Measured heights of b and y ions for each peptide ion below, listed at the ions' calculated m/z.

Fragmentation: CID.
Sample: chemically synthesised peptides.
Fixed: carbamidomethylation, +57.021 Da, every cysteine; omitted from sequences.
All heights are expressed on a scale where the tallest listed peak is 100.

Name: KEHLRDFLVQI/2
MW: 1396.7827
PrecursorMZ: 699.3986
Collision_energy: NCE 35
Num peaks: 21
260.160 4 y2
359.229 4 y3
395.204 2 b3
472.313 2 y4
502.300 1 y8(2+)
508.288 3 b4
520.288 6 b8(2+)
569.822 27 b9(2+)
570.830 15 y9(2+)
619.381 13 y5
633.851 100 b10(2+)
635.351 36 y10(2+)
664.389 6 b5
779.416 13 b6
890.509 5 y7
926.484 7 b7
1003.594 3 y8
1039.568 17 b8
1138.637 34 b9
1140.652 7 y9
1269.695 5 y10

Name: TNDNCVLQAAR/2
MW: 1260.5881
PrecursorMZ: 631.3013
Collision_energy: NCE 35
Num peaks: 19
216.098 12 b2
246.156 18 y2
317.193 57 y3
331.125 12 b3
409.221 1 y7(2+)
445.168 100 b4
466.243 2 y8(2+)
523.756 7 y9(2+)
558.336 86 y5
580.777 7 y10(2+)
605.198 25 b5
657.404 43 y6
704.267 16 b6
817.351 46 b7
931.478 31 y8
945.409 17 b8
1016.447 17 b9
1046.505 67 y9
1087.484 24 b10

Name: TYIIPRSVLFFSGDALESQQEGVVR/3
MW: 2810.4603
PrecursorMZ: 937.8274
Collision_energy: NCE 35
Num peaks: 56
274.187 11 y2
373.256 5 y3
378.202 8 b3
408.222 1 y7(2+)
430.277 26 y4
491.286 4 b4
522.316 2 b9(2+)
559.320 29 y5
572.801 5 y10(2+)
608.320 2 y11(2+)
665.833 2 y12(2+)
669.384 11 b11(2+)
687.378 40 y6
694.344 2 y13(2+)
712.900 4 b12(2+)
737.860 2 y14(2+)
741.411 2 b13(2+)
744.440 5 b6
798.925 13 b14(2+)
811.394 9 y15(2+)
815.437 27 y7
831.472 4 b7
834.443 59 b15(2+)
884.929 16 y16(2+)
890.985 71 b16(2+)
902.469 100 y8
930.541 5 b8
955.507 20 b17(2+)
991.005 2 y18(2+)
999.023 26 b18(2+)
1031.512 67 y9
1043.625 15 b9
1063.052 33 b19(2+)
1112.572 2 y20(2+)
1127.081 19 b20(2+)
1144.596 25 y10
1161.098 14 y21(2+)
1190.693 20 b10
1191.602 62 b21(2+)
1215.633 8 y11
1217.640 11 y22(2+)
1220.113 26 b22(2+)
1269.647 94 b23(2+)
1274.182 10 y23(2+)
1319.182 80 b24(2+)
1330.660 1 y12
1337.762 12 b11
1387.681 4 y13
1424.794 4 b12
1474.713 4 y14
1481.815 2 b13
1596.842 2 b14
1621.782 1 y15
1667.879 4 b15
1780.963 2 b16
1910.006 1 b17

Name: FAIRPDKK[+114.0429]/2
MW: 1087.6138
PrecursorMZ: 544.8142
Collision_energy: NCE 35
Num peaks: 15
219.113 4 b2
261.156 3 y1
332.197 4 b3
379.219 1 y5(2+)
389.251 82 y2
414.740 1 b7(2+)
435.761 7 y6(2+)
471.280 9 y7(2+)
488.298 31 b4
504.278 2 y3
601.330 11 y4
700.378 100 b6
757.432 5 y5
828.473 3 b7
870.516 5 y6

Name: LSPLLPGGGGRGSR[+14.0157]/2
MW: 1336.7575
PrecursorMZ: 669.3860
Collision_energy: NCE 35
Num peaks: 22
189.135 1 y1
298.176 2 b3
330.680 1 y7(2+)
359.191 1 y8(2+)
407.718 9 y9(2+)
411.260 7 b4
464.260 3 y10(2+)
503.296 1 b11(2+)
524.344 5 b5
531.806 3 b12(2+)
546.311 2 y5
569.328 30 y12(2+)
575.322 3 b13(2+)
603.332 6 y6
612.844 6 y13(2+)
660.354 100 y7
717.375 1 y8
792.461 2 b9
814.428 23 y9
927.512 2 y10
1062.605 1 b12
1149.637 2 b13

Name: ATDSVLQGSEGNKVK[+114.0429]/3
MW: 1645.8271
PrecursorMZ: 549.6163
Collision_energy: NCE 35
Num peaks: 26
173.092 4 b2
244.663 4 y3(2+)
261.156 5 y1
288.119 1 b3
301.685 4 y4(2+)
330.195 2 y5(2+)
360.224 3 y2
375.151 2 b4
394.717 1 y6(2+)
438.233 5 y7(2+)
466.743 8 y8(2+)
474.219 6 b5
488.319 4 y3
530.773 42 y9(2+)
587.304 32 b6
602.362 3 y4
636.849 5 y11(2+)
644.312 3 b13(2+)
659.383 7 y5
680.365 11 y12(2+)
693.847 4 b14(2+)
715.362 3 b7
737.878 100 y13(2+)
772.384 1 b8
788.426 9 y6
932.480 2 y8

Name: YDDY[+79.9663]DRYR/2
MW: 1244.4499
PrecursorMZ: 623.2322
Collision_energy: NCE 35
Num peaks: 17
279.098 4 b2
305.159 3 y4(2+)
338.182 11 y2
394.124 3 b3
426.674 40 y5(2+)
484.187 100 y6(2+)
494.283 29 y3
536.176 1 b7(2+)
541.701 12 y7(2+)
609.310 5 y4
637.154 3 b4
752.181 17 b5
852.340 6 y5
908.282 4 b6
967.367 11 y6
1071.346 7 b7
1082.394 5 y7

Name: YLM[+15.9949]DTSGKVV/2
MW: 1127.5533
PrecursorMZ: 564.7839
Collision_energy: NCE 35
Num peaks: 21
217.155 10 y2
245.155 2 y5(2+)
277.155 12 b2
345.250 2 y3
402.271 7 y4
424.190 11 b3
426.710 7 y8(2+)
456.710 11 b8(2+)
483.252 7 y9(2+)
489.303 15 y5
506.244 100 b9(2+)
539.217 7 b4
590.351 7 y6
640.265 9 b5
705.378 20 y7
727.297 5 b6
784.318 5 b7
852.413 38 y8
912.413 44 b8
965.497 2 y9
1011.482 23 b9

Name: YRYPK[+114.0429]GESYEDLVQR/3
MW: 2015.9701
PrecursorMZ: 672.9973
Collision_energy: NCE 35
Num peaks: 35
303.178 30 y2
320.172 21 b2
380.203 2 y6(2+)
402.246 30 y3
411.716 11 b5(2+)
440.227 8 b6(2+)
461.735 4 y7(2+)
483.235 25 b3
505.251 37 y8(2+)
515.330 33 y4
548.265 25 b8(2+)
569.772 1 y9(2+)
580.288 6 b4
598.283 14 y10(2+)
629.796 33 b9(2+)
630.357 100 y5
694.318 41 b10(2+)
719.352 4 y11(2+)
751.831 35 b11(2+)
759.400 64 y6
767.878 16 y12(2+)
808.373 39 b12(2+)
822.426 20 b5
849.410 15 y13(2+)
857.907 30 b13(2+)
879.447 7 b6
921.936 8 b14(2+)
922.463 42 y7
927.461 2 y14(2+)
1008.490 13 b7
1009.495 45 y8
1095.522 6 b8
1138.537 3 y9
1195.559 9 y10
1258.585 1 b9

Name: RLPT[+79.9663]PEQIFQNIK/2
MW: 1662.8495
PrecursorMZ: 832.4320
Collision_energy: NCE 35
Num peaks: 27
260.197 1 y2
270.192 10 b2
367.245 1 b3
374.240 4 y3
387.681 1 b6(2+)
451.710 15 b7(2+)
502.298 4 y4
548.259 4 b4
581.786 3 b9(2+)
645.312 13 b5
649.367 11 y5
697.839 4 y11(2+)
702.837 11 b11(2+)
754.381 4 y12(2+)
759.379 23 b12(2+)
762.451 10 y6
774.355 27 b6
890.509 7 y7
902.413 9 b7
1015.497 8 b8
1116.605 100 y9
1162.566 6 b9
1290.624 2 b10
1297.619 3 y10
1394.672 19 y11
1404.667 2 b11
1517.751 5 b12

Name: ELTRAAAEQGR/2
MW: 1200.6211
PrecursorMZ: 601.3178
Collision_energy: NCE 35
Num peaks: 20
175.119 5 y1
232.140 2 y2
243.134 1 b2
360.199 36 y3
421.722 3 b8(2+)
429.731 4 y8(2+)
480.254 8 y9(2+)
489.242 9 y4
500.283 10 b4
514.262 3 b10(2+)
536.797 100 y10(2+)
560.279 21 y5
571.320 7 b5
631.316 24 y6
642.357 6 b6
702.353 37 y7
713.394 13 b7
842.437 46 b8
970.495 9 b9
1027.517 14 b10

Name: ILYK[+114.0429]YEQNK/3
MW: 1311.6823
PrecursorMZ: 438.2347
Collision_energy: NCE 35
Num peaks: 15
227.175 15 b2
261.156 1 y2
316.692 5 b4(2+)
341.164 3 y5(2+)
389.214 5 y3
390.239 2 b3
398.224 3 b5(2+)
462.233 4 y6(2+)
462.745 4 b6(2+)
518.257 6 y4
526.774 1 b7(2+)
543.764 100 y7(2+)
600.306 24 y8(2+)
632.377 2 b4
681.320 6 y5

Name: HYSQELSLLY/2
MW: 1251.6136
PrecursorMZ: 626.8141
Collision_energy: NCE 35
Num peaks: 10
295.165 7 y2
408.249 1 y3
479.735 24 b8(2+)
495.281 3 y4
536.277 100 b9(2+)
608.365 2 y5
758.347 4 b6
845.379 4 b7
958.463 25 b8
1071.547 5 b9